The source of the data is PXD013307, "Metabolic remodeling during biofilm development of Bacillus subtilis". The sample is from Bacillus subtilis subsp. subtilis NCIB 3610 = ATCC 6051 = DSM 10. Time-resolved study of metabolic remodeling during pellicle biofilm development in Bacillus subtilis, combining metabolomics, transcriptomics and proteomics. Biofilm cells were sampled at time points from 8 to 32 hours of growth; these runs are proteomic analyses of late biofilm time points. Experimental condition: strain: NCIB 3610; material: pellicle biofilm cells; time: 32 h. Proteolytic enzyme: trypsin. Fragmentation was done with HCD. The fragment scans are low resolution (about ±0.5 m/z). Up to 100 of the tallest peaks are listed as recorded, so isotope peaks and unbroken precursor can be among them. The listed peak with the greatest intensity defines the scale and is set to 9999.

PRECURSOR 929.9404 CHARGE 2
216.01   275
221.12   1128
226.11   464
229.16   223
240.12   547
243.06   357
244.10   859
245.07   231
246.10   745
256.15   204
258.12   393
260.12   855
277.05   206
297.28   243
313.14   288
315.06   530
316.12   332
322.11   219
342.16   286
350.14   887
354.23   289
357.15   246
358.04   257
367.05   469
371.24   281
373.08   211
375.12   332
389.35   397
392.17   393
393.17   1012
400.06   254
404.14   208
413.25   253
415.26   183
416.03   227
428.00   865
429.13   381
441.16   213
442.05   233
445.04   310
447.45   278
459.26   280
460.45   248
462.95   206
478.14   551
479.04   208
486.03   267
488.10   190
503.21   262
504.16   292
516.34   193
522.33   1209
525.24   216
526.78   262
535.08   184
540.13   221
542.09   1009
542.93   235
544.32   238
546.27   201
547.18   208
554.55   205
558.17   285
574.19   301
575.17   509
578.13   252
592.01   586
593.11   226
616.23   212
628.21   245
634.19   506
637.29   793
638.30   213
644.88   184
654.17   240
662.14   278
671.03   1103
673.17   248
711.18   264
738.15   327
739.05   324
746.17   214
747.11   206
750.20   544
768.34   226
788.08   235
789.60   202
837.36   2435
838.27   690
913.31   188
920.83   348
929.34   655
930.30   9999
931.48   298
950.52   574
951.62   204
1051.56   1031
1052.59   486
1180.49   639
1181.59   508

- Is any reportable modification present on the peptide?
  No, none.

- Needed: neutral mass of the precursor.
  1857.866 Da, calculated as (m/z − 1.00728) × 2.

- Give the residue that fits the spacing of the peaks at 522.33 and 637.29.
  A difference of 114.96 is observed; it matches aspartate (D), residue mass 115.03.

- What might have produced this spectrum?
  1. YGEQNSETISLDEFVK | confident

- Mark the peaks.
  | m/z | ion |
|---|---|
| 837.36 | y7 |
| 522.33 | y4 |
| 221.12 | b2 |
| 1051.56 | y9 |
| 393.17 | y3 |
| 350.14 | b3 |
| 637.29 | y5 |
| 246.10 | y2 |
| 838.27 | y7 iso1 |
| 1180.49 | y10 |
| 950.52 | y8 |
| 478.14 | b4 |
| 575.17 | b5-17 |
| 1181.59 | y10 iso1 |
| 1052.59 | y9 iso1 |
| 920.83 | parent-18^2 |
| 574.19 | b5-18 |
| 662.14 | b6-17 |
| 322.11 | a3 |
| 638.30 | y5 iso1 |
| 479.04 | b4 iso1 |
| 951.62 | y8 iso1 |

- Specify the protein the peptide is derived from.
  Threonine--tRNA ligase 1 (thrS, P18255), residues 620 to 635.

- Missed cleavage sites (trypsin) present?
  Count: 0.